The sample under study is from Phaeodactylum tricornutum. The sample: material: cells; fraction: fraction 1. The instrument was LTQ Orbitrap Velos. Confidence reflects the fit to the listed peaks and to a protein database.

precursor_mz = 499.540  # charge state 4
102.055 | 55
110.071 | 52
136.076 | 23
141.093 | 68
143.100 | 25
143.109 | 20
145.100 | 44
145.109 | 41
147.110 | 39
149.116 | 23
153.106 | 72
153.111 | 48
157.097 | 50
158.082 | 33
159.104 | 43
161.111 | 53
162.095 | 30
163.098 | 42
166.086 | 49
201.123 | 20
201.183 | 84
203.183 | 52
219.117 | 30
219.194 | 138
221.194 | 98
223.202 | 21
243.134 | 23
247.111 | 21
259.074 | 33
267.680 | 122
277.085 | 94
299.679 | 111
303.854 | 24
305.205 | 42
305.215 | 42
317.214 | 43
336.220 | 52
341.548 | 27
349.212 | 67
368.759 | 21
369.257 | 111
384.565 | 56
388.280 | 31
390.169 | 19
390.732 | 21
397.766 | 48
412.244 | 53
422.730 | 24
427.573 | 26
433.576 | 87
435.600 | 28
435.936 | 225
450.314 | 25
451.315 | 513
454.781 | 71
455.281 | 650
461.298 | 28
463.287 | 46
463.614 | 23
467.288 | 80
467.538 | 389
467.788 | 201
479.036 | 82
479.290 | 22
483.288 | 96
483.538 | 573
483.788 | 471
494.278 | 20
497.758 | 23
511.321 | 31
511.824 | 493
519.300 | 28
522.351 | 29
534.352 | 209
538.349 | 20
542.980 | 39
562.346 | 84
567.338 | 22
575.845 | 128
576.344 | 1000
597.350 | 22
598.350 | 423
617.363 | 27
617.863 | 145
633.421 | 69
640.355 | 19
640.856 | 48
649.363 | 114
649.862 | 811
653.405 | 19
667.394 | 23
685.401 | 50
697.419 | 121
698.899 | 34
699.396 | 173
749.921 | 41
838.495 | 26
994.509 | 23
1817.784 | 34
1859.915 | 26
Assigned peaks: 451.32 is y1 +K[+304.2054]; 598.35 is y2 +M[+15.9949]; 299.68 is y2^2; 697.42 is y3 +V; 349.21 is y3^2; 422.73 is y4^2 +M[+15.9949]; 369.26 is b1^2 +[+304.2054]-K[+304.2054]; 397.77 is b2^2 +G; 455.28 is b3^2 +D; 511.82 is b4^2 +I; 576.34 is b5^2 +E; 649.86 is b6^2 +M[+15.9949]; 699.40 is b7^2 +V; 534.35 is y2-64; 267.68 is y2-64^2; 633.42 is y3-64; 317.21 is y3-64^2; 390.73 is y4-64^2; 567.34 is b5-18^2; 640.86 is b6-18^2; 483.54 is precursor-64^4; 219.12 is internal M[+15.9949]V-28; 243.13 is internal IE; 247.11 is internal M[+15.9949]V; 259.07 is internal EM[+15.9949]-18; 277.09 is internal EM[+15.9949]; 390.17 is internal IEM[+15.9949]; 102.06 is immonium E; 305.22 is whole tag; 483.79 is precursor-64^4 M+1
Possible sequences:
  [+304.2054]-K[+304.2054]GDIEM[+15.9949]VM[+15.9949]K[+304.2054]	0.99
Matched intensity: 62%; Backbone bonds with an ion: 8 of 8; Order taken from the database: none